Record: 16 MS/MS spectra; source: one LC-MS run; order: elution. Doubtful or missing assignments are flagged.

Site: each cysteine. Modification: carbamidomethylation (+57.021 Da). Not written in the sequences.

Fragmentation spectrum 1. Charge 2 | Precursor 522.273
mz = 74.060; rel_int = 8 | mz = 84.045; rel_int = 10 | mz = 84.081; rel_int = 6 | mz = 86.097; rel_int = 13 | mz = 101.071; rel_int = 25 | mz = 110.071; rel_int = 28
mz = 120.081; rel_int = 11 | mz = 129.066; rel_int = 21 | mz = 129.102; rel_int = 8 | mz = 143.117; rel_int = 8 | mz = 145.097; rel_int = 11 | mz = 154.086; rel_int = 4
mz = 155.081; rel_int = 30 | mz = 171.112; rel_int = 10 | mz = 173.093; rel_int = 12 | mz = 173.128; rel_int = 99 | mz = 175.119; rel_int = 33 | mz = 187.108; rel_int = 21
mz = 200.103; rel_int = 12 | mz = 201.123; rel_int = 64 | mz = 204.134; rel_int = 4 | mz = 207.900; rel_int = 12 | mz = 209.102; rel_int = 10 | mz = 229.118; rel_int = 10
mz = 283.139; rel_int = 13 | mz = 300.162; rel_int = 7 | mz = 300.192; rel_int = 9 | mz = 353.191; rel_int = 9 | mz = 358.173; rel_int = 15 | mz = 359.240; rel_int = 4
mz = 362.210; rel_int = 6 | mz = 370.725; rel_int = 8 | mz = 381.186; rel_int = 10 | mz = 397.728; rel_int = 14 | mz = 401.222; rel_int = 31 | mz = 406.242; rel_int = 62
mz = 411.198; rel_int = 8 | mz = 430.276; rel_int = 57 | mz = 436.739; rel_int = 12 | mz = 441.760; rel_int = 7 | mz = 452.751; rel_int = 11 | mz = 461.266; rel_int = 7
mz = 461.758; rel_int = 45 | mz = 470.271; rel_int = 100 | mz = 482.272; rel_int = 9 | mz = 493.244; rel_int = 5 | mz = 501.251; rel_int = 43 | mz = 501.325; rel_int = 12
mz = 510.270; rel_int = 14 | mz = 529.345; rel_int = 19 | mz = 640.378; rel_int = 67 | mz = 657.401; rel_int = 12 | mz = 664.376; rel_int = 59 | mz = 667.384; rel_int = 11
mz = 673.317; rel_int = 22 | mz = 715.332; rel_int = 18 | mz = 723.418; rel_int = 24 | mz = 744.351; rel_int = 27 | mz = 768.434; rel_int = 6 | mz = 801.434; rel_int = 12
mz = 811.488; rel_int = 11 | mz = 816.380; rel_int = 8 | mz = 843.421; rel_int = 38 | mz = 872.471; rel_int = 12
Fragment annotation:
204.134 → y2 +GK
673.317 → y7
744.351 → y8 +A
843.421 → y9 +V
201.123 → b2 +TV
300.192 → b3 +V
129.102 → y1-H2O
187.108 → y2-NH3
74.060 → a1
173.128 → a2
84.045 → immonium E-H2O
84.081 → immonium K-NH3
Top candidate: TVVAGDPAEGK - very likely

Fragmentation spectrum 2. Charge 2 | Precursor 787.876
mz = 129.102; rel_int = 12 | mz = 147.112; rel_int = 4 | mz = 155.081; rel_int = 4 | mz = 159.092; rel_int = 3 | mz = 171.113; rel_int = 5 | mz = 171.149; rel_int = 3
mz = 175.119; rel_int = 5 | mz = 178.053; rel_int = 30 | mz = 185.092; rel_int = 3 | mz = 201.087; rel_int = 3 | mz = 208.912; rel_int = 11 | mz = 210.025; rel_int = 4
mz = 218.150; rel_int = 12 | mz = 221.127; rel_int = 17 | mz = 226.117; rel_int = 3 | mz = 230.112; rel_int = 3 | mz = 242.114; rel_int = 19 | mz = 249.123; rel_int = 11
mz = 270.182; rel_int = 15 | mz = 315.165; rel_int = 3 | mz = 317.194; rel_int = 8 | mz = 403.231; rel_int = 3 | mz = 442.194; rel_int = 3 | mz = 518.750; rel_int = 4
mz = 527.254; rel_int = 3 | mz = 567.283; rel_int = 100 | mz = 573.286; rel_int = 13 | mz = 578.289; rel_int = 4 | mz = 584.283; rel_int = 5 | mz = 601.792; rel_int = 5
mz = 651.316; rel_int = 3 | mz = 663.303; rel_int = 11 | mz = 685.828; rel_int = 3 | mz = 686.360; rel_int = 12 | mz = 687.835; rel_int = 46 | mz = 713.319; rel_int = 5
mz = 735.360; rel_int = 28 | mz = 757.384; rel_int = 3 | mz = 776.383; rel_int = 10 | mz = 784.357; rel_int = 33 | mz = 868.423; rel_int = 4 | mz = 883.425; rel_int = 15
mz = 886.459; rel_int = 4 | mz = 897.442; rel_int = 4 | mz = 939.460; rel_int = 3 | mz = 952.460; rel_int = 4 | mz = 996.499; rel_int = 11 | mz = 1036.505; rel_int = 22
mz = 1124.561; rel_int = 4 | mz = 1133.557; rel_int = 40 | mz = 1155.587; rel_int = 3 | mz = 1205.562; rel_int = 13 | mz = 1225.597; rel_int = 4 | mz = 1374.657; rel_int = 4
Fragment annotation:
175.119 → y1 +R
317.194 → y3 +AA
663.303 → y7
776.383 → y8 +L
939.460 → y9 +Y
1036.505 → y10 +P
518.750 → y10^2+
1133.557 → y11 +P
567.283 → y11^2+
1374.657 → y14 +PGS
687.835 → y14^2+
201.087 → b2 +AE
442.194 → b5 +PGS
601.792 → y12-H2O^2+
155.081 → int(PG)
185.092 → int(SP)
242.114 → int(PGS)
Top candidate: AEPGSPPYLSGSDAAR - near certain

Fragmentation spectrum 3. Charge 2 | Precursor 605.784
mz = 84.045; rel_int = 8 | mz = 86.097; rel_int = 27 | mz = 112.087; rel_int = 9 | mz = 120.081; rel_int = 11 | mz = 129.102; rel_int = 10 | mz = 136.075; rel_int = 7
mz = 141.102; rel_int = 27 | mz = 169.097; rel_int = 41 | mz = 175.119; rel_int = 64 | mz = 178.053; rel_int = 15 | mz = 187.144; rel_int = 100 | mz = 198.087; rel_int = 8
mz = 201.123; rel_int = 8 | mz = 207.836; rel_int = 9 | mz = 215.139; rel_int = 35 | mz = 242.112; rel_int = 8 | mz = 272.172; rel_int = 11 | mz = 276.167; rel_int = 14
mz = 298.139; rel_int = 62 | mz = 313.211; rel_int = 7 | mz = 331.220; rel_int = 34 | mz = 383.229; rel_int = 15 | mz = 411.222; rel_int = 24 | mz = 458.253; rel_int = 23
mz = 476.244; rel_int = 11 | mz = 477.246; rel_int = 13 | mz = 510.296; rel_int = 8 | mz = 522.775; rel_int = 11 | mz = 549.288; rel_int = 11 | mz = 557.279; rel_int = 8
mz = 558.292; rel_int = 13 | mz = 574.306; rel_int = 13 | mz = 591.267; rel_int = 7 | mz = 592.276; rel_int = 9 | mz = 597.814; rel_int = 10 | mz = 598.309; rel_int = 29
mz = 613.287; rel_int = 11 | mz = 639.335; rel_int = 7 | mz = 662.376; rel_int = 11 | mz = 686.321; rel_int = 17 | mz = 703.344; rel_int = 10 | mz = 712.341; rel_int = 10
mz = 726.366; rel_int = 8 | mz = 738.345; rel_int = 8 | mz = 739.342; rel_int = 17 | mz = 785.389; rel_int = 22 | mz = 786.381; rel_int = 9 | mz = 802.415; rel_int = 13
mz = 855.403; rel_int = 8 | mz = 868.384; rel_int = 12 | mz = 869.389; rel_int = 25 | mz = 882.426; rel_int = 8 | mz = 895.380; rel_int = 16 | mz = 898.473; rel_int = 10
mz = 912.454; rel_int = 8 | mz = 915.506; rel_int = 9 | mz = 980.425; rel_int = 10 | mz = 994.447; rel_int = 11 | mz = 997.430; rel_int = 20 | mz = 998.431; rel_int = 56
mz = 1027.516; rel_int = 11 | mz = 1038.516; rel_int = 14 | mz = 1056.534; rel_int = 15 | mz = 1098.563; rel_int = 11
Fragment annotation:
175.119 → y1 +R
276.167 → y2 +T
476.244 → y4 +AE
591.267 → y5 +D
738.345 → y6 +F
215.139 → b2 +TL
187.144 → a2
84.045 → immonium E-H2O
86.097 → immonium L/I
112.087 → immonium R-NH3
120.081 → immonium F
Top candidate: TLEEFDAETR - near certain

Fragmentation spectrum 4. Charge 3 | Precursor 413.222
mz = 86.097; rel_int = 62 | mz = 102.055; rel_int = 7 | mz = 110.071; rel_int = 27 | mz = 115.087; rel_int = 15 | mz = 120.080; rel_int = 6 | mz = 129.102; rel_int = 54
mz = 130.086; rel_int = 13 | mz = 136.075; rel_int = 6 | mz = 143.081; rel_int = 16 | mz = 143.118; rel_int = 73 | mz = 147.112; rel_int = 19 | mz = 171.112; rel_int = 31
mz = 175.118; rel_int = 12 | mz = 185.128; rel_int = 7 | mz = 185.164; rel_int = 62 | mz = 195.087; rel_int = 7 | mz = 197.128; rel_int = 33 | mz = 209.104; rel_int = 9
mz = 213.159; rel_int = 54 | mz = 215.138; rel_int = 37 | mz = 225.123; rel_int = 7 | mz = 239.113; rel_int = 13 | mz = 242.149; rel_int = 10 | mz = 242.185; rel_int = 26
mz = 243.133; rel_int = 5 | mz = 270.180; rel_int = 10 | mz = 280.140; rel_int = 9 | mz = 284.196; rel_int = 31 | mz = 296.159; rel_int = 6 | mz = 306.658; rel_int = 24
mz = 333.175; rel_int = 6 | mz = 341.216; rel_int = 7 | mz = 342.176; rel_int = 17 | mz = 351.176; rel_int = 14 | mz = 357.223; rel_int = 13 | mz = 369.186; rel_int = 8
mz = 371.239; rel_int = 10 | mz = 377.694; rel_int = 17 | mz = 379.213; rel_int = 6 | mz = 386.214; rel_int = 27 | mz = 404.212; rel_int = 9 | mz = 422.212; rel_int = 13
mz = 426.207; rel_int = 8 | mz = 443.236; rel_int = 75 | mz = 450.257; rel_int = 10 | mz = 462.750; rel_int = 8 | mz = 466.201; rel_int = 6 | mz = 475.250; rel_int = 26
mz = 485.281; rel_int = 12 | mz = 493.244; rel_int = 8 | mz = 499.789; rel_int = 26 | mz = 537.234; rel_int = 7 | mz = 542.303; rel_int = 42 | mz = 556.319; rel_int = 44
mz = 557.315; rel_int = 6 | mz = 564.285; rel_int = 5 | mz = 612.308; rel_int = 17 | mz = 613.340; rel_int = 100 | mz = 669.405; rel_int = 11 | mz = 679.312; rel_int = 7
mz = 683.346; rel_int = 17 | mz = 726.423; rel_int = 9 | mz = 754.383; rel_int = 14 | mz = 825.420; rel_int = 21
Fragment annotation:
147.112 → y1 +K
333.175 → y3 +AD
404.212 → y4 +A
475.250 → y5 +A
612.308 → y6 +H
306.658 → y6^2+
683.346 → y7 +A
342.176 → y7^2+
754.383 → y8 +A
377.694 → y8^2+
825.420 → y9 +A
462.750 → y10^2+ +V
243.133 → b2 +EL
129.102 → y1-H2O
130.086 → y1-NH3
225.123 → b2-H2O
296.159 → b3-H2O
102.055 → a1
215.138 → a2
242.149 → int(AVA)
280.140 → int(AAH)
284.196 → int(LAV)
351.176 → int(AAAH)
86.097 → immonium L/I
110.071 → immonium H
Top candidate: ELAVAAAHAAADK - near certain

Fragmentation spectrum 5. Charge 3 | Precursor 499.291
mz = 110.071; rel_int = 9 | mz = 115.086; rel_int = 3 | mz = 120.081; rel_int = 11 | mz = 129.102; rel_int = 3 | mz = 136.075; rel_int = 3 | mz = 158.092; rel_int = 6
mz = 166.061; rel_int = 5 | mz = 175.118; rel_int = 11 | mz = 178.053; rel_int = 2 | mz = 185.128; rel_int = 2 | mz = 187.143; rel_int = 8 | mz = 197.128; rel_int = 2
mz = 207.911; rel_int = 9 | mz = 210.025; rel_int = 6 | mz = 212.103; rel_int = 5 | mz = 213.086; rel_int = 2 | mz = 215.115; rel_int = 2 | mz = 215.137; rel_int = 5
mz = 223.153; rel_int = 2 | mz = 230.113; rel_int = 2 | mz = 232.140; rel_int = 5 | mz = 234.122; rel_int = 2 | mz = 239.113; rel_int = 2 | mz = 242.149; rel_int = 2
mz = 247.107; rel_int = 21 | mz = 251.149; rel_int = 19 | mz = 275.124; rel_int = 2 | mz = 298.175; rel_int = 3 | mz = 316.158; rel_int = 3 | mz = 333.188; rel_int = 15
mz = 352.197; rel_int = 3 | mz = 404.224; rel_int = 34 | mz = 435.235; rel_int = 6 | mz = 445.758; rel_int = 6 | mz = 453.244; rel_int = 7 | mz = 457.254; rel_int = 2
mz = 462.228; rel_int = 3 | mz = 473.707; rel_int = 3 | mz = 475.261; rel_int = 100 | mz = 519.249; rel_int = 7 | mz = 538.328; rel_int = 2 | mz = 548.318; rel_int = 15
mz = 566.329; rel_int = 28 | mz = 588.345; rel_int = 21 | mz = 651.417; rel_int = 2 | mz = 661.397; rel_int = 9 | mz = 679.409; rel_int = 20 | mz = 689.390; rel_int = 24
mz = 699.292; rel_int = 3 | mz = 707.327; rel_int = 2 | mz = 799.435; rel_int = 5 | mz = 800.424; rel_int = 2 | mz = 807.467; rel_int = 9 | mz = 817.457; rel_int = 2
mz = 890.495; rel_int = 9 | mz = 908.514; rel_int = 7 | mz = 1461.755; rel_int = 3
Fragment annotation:
175.118 → y1 +R
232.140 → y2 +G
333.188 → y3 +T
404.224 → y4 +A
475.261 → y5 +A
588.345 → y6 +I
689.390 → y7 +T
817.457 → y8 +Q
251.149 → b2 +IH
352.197 → b3 +T
453.244 → b4 +T
566.329 → b5 +L
679.409 → b6 +L
807.467 → b7 +Q
908.514 → b8 +T
158.092 → y1-NH3
215.115 → y2-NH3
316.158 → y3-NH3
457.254 → y5-H2O
799.435 → y8-H2O
800.424 → y8-NH3
435.235 → b4-H2O
548.318 → b5-H2O
661.397 → b6-H2O
890.495 → b8-H2O
445.758 → b8-H2O^2+
223.153 → a2
651.417 → a6
185.128 → int(IA)
187.143 → int(TL-CO)
197.128 → int(TL-H2O)
212.103 → int(QT-H2O)
215.137 → int(TL)
230.113 → int(QT)
239.113 → int(HT)
242.149 → int(LQ)
110.071 → immonium H
Top candidate: IHTTLLQTIAATGR - near certain

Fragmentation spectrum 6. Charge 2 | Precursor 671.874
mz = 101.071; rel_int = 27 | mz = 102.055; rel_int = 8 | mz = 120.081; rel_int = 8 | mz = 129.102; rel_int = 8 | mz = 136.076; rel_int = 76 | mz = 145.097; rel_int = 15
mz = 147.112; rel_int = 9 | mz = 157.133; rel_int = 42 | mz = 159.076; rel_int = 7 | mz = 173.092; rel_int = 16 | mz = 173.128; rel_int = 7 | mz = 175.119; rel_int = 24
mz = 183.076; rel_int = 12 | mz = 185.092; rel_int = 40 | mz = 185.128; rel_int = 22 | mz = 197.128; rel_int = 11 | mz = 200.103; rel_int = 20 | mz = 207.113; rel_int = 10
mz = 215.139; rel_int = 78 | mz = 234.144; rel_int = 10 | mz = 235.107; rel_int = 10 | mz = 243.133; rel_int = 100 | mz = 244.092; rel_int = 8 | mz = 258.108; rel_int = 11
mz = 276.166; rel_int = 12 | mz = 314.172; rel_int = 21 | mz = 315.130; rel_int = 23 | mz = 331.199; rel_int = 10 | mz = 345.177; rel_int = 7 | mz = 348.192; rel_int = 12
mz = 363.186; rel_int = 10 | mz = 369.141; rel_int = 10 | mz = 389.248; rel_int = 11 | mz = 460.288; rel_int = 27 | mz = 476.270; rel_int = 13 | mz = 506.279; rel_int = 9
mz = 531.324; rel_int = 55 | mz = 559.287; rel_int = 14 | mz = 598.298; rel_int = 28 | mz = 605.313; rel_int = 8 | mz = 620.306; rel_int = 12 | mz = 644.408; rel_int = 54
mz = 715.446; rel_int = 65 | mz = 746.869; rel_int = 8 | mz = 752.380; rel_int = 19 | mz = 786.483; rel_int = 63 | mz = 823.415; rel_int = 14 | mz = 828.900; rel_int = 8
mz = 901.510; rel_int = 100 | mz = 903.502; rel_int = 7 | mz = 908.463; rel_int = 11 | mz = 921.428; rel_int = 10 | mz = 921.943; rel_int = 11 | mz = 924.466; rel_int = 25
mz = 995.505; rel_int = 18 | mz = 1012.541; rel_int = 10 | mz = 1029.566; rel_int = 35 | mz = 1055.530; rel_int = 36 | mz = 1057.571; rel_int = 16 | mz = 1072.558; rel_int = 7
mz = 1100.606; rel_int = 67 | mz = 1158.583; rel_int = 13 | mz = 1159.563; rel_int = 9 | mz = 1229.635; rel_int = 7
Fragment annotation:
175.119 → y1 +R
276.166 → y2 +T
389.248 → y3 +L
460.288 → y4 +A
531.324 → y5 +A
644.408 → y6 +L
715.446 → y7 +A
786.483 → y8 +A
901.510 → y9 +D
1029.566 → y10 +Q
1100.606 → y11 +A
243.133 → b2 +LE
314.172 → b3 +A
1012.541 → y10-NH3
506.279 → y10-H2O^2+
215.139 → a2
200.103 → int(AQ)
244.092 → int(QD)
258.108 → int(DAA)
315.130 → int(AQD)
101.071 → immonium Q
102.055 → immonium E
Top candidate: LEAQDAALAALTR - very likely
Probably mixed in: ALYATAFEIESK, 2+, precursor 671.85. Ions: y1 147.112, b2 185.128, y2 234.144, b3 348.192, y3 363.186, y4 476.270, y5 605.313, y6 752.380, y7 823.415, y8 924.466, y9 995.505

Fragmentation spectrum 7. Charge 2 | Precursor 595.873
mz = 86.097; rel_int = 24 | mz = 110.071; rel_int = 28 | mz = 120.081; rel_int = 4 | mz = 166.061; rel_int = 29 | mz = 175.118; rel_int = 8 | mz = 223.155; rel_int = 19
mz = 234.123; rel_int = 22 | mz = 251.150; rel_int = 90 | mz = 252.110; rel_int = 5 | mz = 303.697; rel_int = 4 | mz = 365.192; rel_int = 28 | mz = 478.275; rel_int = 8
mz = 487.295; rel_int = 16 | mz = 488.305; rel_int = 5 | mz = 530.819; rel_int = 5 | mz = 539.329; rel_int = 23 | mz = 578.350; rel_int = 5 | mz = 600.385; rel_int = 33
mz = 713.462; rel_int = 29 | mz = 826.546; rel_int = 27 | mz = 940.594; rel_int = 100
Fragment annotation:
175.118 → y1 +R
487.295 → y5
600.385 → y6 +L
713.462 → y7 +L
826.546 → y8 +L
940.594 → y9 +N
539.329 → y10^2+ +H
251.150 → b2 +LH
365.192 → b3 +N
478.275 → b4 +L
530.819 → y10-NH3^2+
223.155 → a2
252.110 → int(HN)
86.097 → immonium L/I
110.071 → immonium H
Top candidate: LHNLLLALAGR - near certain

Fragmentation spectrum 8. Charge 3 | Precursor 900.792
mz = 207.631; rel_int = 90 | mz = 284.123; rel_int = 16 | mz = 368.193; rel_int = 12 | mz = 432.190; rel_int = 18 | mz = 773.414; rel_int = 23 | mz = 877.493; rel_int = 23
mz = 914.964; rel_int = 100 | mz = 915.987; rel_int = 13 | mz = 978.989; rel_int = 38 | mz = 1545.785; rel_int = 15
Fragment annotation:
877.493 → y8
773.414 → y14^2+
914.964 → y17^2+ +PGE
978.989 → y19^2+ +GA
432.190 → b5
368.193 → b5-CH4SO
284.123 → int(PGE)
Top candidate: VGGAM[Oxidation]VNVGAPGEPLSYHAFSLIGANR - toss-up

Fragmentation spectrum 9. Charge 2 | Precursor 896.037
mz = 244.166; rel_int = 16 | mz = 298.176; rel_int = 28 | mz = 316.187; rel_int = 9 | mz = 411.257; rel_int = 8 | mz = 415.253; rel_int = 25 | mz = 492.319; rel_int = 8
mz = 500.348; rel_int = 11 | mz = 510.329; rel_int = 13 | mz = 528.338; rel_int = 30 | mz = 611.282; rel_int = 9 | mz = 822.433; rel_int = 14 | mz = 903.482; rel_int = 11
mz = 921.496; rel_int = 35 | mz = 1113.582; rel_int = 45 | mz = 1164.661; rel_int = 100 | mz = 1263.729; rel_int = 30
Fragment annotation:
244.166 → y2 +PK
1164.661 → y12
1263.729 → y13 +V
316.187 → b3 +LTT
528.338 → b5 +LV
298.176 → b3-H2O
411.257 → b4-H2O
510.329 → b5-H2O
415.253 → int(TTLV)
Top candidate: LTTLVVPADGTPALVVPK - toss-up

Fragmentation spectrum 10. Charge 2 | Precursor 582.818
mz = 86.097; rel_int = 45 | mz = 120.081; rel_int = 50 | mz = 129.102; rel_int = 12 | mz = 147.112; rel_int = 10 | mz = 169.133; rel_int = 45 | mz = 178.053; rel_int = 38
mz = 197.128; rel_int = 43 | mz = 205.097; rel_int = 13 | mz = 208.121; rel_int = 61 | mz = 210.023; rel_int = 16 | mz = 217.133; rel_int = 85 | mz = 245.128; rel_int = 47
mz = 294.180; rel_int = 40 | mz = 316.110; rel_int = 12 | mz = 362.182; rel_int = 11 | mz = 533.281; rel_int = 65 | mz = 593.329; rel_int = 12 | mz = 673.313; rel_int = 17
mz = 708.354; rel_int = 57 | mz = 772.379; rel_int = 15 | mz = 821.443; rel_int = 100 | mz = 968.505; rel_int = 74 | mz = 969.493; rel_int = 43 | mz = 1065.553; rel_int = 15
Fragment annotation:
147.112 → y1 +K
294.180 → y2 +F
593.329 → y5 +AEV
708.354 → y6 +D
821.443 → y7 +L
968.505 → y8 +F
1065.553 → y9 +P
533.281 → y9^2+
197.128 → b2 +VP
772.379 → b7
129.102 → y1-H2O
169.133 → a2
217.133 → int(PF-CO)
245.128 → int(PF)
673.313 → int(PFLDAE)
86.097 → immonium L/I
120.081 → immonium F
Top candidate: VPFLDAEVFK - near certain

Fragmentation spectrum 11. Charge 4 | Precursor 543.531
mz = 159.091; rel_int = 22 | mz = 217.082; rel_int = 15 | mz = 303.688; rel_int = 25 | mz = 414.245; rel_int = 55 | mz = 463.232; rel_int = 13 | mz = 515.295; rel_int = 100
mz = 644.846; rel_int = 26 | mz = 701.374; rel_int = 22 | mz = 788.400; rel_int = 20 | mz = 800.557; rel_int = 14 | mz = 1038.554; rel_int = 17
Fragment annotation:
414.245 → y4
515.295 → y5 +T
701.374 → y6 +W
788.400 → y7 +S
463.232 → y8^2+ +H
1038.554 → y9 +L
644.846 → y11^2+ +HL
159.091 → immonium W
Top candidate: NPDEATALAHLLHSWTAAPR - very likely

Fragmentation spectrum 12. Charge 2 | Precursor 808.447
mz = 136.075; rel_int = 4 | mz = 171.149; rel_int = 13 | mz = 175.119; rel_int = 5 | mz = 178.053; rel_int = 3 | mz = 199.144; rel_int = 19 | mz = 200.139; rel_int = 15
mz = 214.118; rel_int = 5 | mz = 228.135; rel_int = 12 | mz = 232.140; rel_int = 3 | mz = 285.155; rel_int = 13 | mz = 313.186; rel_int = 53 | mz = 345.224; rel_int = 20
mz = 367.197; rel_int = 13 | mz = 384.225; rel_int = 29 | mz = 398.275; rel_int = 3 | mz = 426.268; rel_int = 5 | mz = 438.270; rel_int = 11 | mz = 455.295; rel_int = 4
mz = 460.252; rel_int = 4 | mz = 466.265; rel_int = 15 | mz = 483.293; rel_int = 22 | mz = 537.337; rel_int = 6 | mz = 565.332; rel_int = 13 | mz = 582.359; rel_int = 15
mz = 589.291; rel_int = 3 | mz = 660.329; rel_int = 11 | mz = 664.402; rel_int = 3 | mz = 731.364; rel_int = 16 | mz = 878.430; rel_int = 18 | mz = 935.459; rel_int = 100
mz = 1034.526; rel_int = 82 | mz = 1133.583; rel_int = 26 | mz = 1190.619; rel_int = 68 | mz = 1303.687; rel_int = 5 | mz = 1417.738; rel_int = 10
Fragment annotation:
175.119 → y1 +R
232.140 → y2 +G
345.224 → y3 +L
460.252 → y4 +D
589.291 → y5 +E
660.329 → y6 +A
731.364 → y7 +A
878.430 → y8 +F
935.459 → y9 +G
1034.526 → y10 +V
1133.583 → y11 +V
1190.619 → y12 +G
1303.687 → y13 +L
1417.738 → y14 +N
199.144 → b2 +VV
313.186 → b3 +N
426.268 → b4 +L
483.293 → b5 +G
582.359 → b6 +V
466.265 → b5-NH3
565.332 → b6-NH3
664.402 → b7-NH3
171.149 → a2
398.275 → a4
455.295 → a5
200.139 → int(NL-CO)
214.118 → int(VN)
228.135 → int(NL)
285.155 → int(NLG)
384.225 → int(VNLG)
Top candidate: VVNLGVVGFAAEDLGR - near certain

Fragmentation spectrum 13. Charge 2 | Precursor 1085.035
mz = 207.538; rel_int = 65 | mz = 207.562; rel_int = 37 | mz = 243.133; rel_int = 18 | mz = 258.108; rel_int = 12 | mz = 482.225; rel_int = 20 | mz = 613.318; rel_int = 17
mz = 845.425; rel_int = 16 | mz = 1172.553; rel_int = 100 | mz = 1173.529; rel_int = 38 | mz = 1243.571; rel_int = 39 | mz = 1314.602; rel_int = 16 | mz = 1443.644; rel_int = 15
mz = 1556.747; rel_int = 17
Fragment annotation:
845.425 → y7
1172.553 → y10 +PDD
1243.571 → y11 +A
1314.602 → y12 +A
1443.644 → y13 +E
1556.747 → y14 +L
243.133 → b2 +EL
613.318 → b6
482.225 → b5-H2O
258.108 → int(AAD)
Top candidate: ELAADLLEAAPDDLELDAER - very likely

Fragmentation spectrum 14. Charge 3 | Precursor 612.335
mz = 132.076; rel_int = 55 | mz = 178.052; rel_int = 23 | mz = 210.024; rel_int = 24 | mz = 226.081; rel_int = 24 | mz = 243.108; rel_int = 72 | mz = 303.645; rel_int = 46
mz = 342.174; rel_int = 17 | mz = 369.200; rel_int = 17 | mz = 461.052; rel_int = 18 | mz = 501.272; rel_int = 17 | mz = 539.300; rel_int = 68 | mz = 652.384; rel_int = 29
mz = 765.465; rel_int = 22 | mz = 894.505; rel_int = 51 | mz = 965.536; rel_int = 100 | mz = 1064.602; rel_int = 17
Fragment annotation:
369.200 → y3 +GHR
539.300 → y5 +GL
652.384 → y6 +L
765.465 → y7 +L
894.505 → y8 +E
965.536 → y9 +A
1064.602 → y10 +V
243.108 → b2 +NQ
342.174 → b3 +V
226.081 → b2-NH3
Top candidate: NQVGFGPAVAELLGLGHR - near certain

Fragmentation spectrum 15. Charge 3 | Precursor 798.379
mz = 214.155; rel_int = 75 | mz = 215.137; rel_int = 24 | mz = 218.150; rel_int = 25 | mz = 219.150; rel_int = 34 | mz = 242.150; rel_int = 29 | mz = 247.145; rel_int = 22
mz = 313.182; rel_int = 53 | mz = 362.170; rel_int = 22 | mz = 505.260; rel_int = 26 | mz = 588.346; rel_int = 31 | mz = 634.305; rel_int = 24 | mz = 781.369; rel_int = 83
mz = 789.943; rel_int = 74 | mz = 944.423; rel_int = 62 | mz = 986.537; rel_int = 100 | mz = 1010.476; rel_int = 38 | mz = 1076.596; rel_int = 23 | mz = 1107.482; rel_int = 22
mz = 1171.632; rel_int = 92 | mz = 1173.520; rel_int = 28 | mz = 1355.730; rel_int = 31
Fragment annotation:
218.150 → y2 +AK
505.260 → y5 +TAD
634.305 → y6 +E
781.369 → y7 +F
1010.476 → y9 +TQ
1173.520 → y10 +Y
247.145 → b2 +FV
362.170 → b3 +D
944.423 → b9
1107.482 → b10 +Y
219.150 → a2
Top candidate: FVDPVDDGVYLYTQFETADAK - near certain

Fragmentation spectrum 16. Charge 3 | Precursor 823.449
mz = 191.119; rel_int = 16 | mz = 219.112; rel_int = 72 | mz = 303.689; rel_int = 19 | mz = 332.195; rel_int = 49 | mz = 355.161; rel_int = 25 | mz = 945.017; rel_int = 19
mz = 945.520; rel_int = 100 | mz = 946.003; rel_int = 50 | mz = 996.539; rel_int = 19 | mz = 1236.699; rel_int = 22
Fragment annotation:
1236.699 → y11
945.017 → y17^2+
219.112 → b2 +FA
332.195 → b3 +L
191.119 → a2
355.161 → int(PEQ)
Top candidate: FALFTPEQINAANTHLLDLLAR - toss-up

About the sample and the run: The sample was obtained from Amycolatopsis mediterranei S699. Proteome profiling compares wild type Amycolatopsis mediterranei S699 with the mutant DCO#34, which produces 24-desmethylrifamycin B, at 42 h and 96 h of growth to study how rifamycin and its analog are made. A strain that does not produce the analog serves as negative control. Recorded for this sample: material: cells. For digestion, trypsin was used. Measurements were performed with Q Exactive as the instrument.